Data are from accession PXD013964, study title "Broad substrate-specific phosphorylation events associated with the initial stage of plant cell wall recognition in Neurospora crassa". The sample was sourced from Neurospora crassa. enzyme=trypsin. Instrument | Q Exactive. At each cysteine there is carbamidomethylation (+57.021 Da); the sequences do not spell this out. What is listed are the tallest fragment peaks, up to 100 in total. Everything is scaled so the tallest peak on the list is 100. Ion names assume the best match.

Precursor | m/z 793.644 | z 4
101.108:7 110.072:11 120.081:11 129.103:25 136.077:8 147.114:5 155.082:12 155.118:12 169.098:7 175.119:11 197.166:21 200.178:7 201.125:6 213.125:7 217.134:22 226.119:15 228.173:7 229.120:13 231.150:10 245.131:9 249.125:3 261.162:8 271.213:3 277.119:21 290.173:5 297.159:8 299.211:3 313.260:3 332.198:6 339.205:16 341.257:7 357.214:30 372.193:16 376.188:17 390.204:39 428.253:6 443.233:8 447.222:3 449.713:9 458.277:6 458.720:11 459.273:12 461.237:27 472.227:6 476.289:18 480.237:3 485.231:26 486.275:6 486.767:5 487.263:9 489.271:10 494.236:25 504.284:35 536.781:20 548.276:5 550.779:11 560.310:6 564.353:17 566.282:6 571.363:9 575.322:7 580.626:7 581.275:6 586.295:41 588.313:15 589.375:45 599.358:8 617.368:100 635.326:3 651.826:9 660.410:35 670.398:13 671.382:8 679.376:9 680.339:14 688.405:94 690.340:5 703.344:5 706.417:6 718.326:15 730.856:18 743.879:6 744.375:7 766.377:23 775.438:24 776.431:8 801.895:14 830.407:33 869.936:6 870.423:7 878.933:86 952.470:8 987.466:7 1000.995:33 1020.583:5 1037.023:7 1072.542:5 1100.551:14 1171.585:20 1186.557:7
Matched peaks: 878.933 (y(19)++); 586.295 (b(11)++); 1000.995 (y(21)++); 830.407 (y(18)++); 357.214 (internal TAIA); 485.231 (b(9)-H2O++); 494.236 (b(9)++); 766.377 (y(16)++); 1171.585 (b(11)); 730.856 (y(15)++); 718.326 (b(6)); 588.313 (y(6)); 226.119 (internal PGA); 680.339 (y(14)++); 1100.551 (b(10)); 801.895 (y(17)++); 229.120 (b(2)); 459.273 (y(5)); 175.119 (y(1)); 458.720 (b(8)++); 550.779 (b(10)++); 110.072 (imm(H)); 120.081 (imm(F)); 449.713 (b(8)-H2O++); 651.826 (y(13)++); 952.470 (y(20)++); 297.159 (internal PGAA); 987.466 (b(9)); 870.423 (y(19)-NH3++); 869.936 (y(19)-H2O++); 201.125 (a(2)); 581.275 (b(5)); 703.344 (y(7)); 486.767 (y(9)++); 635.326 (y(20)+++)
Leading candidate: VETHNHPTAIAPFPGAATGSGGEIRDEGAVGR
Chance of being right: 99%
Mods: none
Formula: C135H211N43O46
Theoretical neutral mass: 3170.5493 Da
Matched intensity: 39%
Bonds covered: 20 of 31
Organism: Neurospora crassa
Residues whose order the peaks leave open: V1-E2, T3-N5, P7-T8, S20-E23, I24-R25, G28-G31